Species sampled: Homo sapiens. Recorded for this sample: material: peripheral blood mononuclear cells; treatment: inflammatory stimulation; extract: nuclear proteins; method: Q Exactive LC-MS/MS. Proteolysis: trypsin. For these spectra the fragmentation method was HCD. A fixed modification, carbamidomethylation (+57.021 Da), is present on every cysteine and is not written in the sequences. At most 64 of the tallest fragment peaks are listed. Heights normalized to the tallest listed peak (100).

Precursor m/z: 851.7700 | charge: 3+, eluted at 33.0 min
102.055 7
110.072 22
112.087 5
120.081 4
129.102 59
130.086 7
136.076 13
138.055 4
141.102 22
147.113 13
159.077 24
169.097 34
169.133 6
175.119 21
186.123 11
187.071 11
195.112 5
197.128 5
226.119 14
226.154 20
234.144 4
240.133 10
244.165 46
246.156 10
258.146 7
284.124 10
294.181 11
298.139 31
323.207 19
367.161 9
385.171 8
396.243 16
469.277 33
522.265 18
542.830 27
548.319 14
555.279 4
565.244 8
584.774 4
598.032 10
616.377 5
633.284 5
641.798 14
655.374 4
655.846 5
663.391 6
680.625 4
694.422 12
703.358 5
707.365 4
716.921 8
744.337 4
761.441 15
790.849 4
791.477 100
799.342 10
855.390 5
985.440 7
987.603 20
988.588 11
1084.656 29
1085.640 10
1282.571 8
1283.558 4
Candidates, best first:
1. DAPAESVAYHAQNNPPVPPKPQPK picked at isotope +1: 90%
Mods: none
Formula: C114H174N32O35
Backbone bonds with an ion: 9 of 23
Precursor neutral mass: 2552.288 Da (M+1 peak)
Residues the ladder does not order: D1-A2, A4-N14, P16-V17, P19-K20, P21-Q22
Interpreted peaks: y7 (791.477), y1-H2O (129.102), y2 (244.165), int(AP) (169.097), y4 (469.277), int(PAE) (298.139), y10 (1084.656), y10++ (542.830), a2 (159.077), int(AP-CO) (141.102), imm(H) (110.072), y9 (987.603), y2-H2O (226.154), int(PPK) (323.207), y7++ (396.243), int(PPKPQ) (548.319), int(PQ) (226.119), y1 (147.113), imm(Y) (136.076), y6 (694.422), int(PPV) (294.181), b2 (187.071), int(APA) (240.133), b3 (284.124), int(PAES) (385.171), y1-NH3 (130.086), imm(E) (102.055), int(SVA) (258.146), int(PV-CO) (169.133), int(PV) (197.128), int(PPVPPK) (616.377), int(PP) (195.112), int(PAESVA) (555.279)